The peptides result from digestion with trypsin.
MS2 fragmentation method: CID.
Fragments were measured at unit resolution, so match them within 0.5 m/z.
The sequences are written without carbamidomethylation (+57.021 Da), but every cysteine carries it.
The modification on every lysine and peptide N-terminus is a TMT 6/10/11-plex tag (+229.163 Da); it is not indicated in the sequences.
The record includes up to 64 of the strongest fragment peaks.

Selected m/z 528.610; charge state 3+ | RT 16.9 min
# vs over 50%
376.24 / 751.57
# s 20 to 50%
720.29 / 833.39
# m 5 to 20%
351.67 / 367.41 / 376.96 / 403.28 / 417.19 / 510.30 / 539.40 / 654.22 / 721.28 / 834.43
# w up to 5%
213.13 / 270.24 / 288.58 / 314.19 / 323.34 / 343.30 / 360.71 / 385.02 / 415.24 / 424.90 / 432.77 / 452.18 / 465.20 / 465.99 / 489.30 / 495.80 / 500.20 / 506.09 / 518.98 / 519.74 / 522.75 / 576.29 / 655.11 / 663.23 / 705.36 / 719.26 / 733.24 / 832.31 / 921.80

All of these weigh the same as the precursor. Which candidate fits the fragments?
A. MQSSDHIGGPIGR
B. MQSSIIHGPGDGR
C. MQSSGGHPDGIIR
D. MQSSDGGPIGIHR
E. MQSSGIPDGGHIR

E

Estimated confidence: 0.99
Assignments:
351.67 b5-H2O^2
376.24 y7^2
417.19 b6^2
465.99 b7^2
654.22 y6
655.11 y6 13C
663.23 b4
705.36 b12^2
720.29 b5
721.28 b5 13C
751.57 y7
833.39 b6
834.43 b6 13C